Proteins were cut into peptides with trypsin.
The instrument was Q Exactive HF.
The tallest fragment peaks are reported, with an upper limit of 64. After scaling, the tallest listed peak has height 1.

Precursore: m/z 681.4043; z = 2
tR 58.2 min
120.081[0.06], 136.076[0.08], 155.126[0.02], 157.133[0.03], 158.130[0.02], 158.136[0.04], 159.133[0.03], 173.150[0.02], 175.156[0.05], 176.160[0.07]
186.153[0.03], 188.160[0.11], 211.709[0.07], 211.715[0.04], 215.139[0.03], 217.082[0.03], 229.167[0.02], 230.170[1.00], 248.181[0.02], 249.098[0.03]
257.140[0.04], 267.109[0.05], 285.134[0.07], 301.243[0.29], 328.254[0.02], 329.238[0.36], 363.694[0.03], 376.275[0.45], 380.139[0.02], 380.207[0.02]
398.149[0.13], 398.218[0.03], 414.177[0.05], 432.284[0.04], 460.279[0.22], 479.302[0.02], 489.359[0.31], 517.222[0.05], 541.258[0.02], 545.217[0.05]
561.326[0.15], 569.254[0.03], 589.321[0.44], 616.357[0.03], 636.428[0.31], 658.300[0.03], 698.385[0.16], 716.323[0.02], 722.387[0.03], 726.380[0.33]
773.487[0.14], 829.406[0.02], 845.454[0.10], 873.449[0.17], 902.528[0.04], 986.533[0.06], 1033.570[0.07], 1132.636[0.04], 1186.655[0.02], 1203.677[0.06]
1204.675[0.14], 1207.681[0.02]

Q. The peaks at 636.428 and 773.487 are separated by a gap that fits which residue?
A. The spacing of 137.059 matches histidine (H), whose residue mass is 137.059.

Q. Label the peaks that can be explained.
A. Imm-F 120.081 | cleaved tag 230.170 | internal-EH-H2O 249.098 | internal-HF-CO 257.140 | internal-EH 267.109 | internal-HF 285.134 | a1 301.243 | b1 329.238 | b4++ 363.694 | y1 376.275 | internal-MEH-H2O 380.139 | internal-MEH 398.149 | internal-HFI 398.218 | internal-EHF 414.177 | a2 432.284 | b2 460.279 | y2 489.359 | internal-MEHF 545.217 | a3 561.326 | b3 589.321 | y3 636.428 | a4 698.385 | b4 726.380 | y4 773.487 | a5 845.454 | b5 873.449 | y5 902.528 | b6 986.533 | y6 1033.570

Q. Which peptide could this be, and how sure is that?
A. (tmt)-VMEHFIK(tmt)
Estimated probability: 0.99

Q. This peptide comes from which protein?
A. Endoplasmic reticulum chaperone BiP (Hspa5, P20029), residues 263 to 269.

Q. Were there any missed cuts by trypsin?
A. None.